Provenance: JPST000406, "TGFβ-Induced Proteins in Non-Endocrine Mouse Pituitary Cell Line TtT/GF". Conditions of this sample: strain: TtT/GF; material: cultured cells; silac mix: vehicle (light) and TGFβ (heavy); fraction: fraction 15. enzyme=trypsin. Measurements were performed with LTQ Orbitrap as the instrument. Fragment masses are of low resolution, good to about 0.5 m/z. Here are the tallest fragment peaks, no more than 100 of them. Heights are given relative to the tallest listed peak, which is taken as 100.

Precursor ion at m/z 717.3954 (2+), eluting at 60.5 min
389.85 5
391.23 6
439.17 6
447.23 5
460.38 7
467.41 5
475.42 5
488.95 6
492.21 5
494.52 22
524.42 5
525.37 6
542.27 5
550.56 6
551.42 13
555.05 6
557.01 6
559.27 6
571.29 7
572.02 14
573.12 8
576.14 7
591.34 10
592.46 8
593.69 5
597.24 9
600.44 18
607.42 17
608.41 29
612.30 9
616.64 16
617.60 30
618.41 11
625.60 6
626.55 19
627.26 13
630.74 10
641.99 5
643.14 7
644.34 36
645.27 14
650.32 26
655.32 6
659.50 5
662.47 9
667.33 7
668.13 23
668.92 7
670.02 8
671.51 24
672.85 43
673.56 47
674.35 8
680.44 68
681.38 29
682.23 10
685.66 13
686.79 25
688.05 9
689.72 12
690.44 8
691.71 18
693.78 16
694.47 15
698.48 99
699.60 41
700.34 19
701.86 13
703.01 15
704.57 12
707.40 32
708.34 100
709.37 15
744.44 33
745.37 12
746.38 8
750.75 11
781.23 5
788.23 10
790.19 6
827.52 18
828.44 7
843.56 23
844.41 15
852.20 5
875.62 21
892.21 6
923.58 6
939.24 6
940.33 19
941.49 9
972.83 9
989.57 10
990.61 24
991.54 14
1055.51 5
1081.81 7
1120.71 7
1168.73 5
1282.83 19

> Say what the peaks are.
607.42  y5
744.44  y6
843.56  y7
990.61  y8
617.60  y10^2+
668.13  y11^2+
591.34  b5
690.44  b6
827.52  b7
1168.73  b10
708.34  parent-H2O^2+
745.37  y6 13C
828.44  b7 13C
844.41  y7 13C
991.54  y8 13C

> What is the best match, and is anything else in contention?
{"VTNEFVHINNLK[Label:13C(6)]": "99%"}

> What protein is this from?
Serine/threonine-protein phosphatase 6 catalytic subunit (Ppp6c, Q9CQR6), residues 220 to 231.